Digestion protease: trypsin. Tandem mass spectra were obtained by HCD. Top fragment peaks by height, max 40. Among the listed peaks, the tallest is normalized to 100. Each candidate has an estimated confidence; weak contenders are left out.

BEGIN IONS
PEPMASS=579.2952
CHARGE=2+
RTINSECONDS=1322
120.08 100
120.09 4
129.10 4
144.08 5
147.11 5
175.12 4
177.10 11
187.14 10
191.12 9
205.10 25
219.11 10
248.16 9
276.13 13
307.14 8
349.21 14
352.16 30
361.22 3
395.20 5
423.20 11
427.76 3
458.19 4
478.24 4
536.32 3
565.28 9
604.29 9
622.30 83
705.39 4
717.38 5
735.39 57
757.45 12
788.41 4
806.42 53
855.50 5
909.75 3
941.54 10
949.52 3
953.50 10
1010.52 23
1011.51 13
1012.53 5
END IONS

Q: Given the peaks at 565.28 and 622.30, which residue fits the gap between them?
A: Here the gap is 57.02, a match for glycine (G) with its residue mass of 57.02.

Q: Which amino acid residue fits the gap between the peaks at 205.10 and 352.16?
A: It works out to 147.06, which fits phenylalanine (F) (residue mass 147.07).

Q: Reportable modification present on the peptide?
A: Yes. Modification(s): deamidation on Q8.

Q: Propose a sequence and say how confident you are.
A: FGFAIGSQ(+0.98)TTK
Confidence in the match: 99%
Could also be: none found

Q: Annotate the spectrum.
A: {"immonium F": 120.08, "y6": 622.30, "y7": 735.39, "y8": 806.42, "b3": 352.16, "b2": 205.10, "y3": 349.21, "internal GFA": 276.13, "a2": 177.10, "b4": 423.20, "y9": 953.50, "internal FA": 219.11, "y5": 565.28, "y2": 248.16, "y6-H2O": 604.29, "internal FA-CO": 191.12, "y8-NH3++": 395.20, "y7-H2O": 717.38, "y1": 147.11, "y4": 478.24, "y1-H2O": 129.10, "y8-H2O": 788.41}

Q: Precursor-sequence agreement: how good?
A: Taking 579.2955 as the calculated m/z, the error equals -0.5 ppm.

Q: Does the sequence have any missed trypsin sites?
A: The peptide contains none.

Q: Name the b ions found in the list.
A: b2, b3 and b4.